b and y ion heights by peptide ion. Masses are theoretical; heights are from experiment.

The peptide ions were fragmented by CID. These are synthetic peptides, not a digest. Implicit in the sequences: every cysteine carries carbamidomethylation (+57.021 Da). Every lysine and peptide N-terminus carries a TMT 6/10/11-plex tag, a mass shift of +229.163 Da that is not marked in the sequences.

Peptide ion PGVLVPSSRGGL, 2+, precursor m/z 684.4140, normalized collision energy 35
BEGIN PEAKS
384.244 <25> = b2
402.246 <2> = y4
483.313 <62> = b3
489.278 <3> = y5
561.845 <50> = b9++
576.310 <4> = y6
590.356 <5> = b10++
596.397 <100> = b4
618.867 <9> = b11++
673.363 <68> = y7
695.465 <80> = b5
772.431 <43> = y8
879.550 <6> = b7
885.515 <62> = y9
966.582 <4> = b8
984.584 <12> = y10
1041.605 <13> = y11
END PEAKS

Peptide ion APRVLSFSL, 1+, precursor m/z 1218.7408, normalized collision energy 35
BEGIN PEAKS
398.260 <1> = b2
453.234 <1> = y4
554.361 <32> = b3
653.430 <10> = b4
665.387 <6> = y6
766.514 <15> = b5
821.488 <5> = y7
853.546 <10> = b6
918.541 <100> = y8
1000.614 <38> = b7
1087.646 <82> = b8
END PEAKS

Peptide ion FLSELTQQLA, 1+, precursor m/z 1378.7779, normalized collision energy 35
BEGIN PEAKS
490.323 <6> = b2
577.355 <5> = b3
706.397 <31> = b4
819.481 <42> = b5
920.529 <33> = b6
1002.547 <3> = y9
1048.588 <100> = b7
END PEAKS

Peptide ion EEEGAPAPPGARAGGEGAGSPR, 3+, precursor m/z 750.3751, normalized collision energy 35
BEGIN PEAKS
272.172 <6> = y2
359.213 <25> = b1
365.678 <3> = y8++
416.225 <3> = y4
487.262 <4> = y5
488.255 <37> = b2
507.757 <3> = y11++
543.276 <3> = y12++
544.284 <58> = y6
571.787 <3> = y13++
617.298 <48> = b3
620.313 <7> = y14++
668.839 <58> = y15++
673.326 <4> = y7
674.319 <45> = b4
696.359 <39> = b12++
730.348 <8> = y8
731.878 <8> = b13++
745.357 <18> = b5
760.389 <1> = b14++
787.369 <13> = y9
788.899 <35> = b15++
816.914 <56> = y19++
842.409 <14> = b6
853.421 <65> = b16++
858.406 <27> = y10
881.435 <76> = y20++
913.446 <100> = b7
917.450 <13> = b18++
945.961 <97> = b19++
989.477 <66> = b20++
1010.499 <24> = b8
1038.003 <35> = b21++
1164.573 <3> = b10
1235.611 <3> = b11
1336.672 <3> = y15
1391.712 <1> = b12
END PEAKS

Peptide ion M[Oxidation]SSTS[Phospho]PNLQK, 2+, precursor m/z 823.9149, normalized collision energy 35
BEGIN PEAKS
376.276 <48> = y1
377.206 <15> = b1
464.238 <6> = b2
498.260 <1> = y6++
504.334 <21> = y2
548.784 <3> = y7++
551.270 <8> = b3
592.300 <1> = y8++
617.418 <28> = y3
635.816 <5> = y9++
652.317 <13> = b4
731.461 <10> = y4
828.514 <100> = y5
916.368 <11> = b6
995.512 <3> = y6
1030.411 <6> = b7
1096.560 <5> = y7
1143.495 <11> = b8
1183.592 <5> = y8
1270.624 <11> = y9
1271.554 <19> = b9
END PEAKS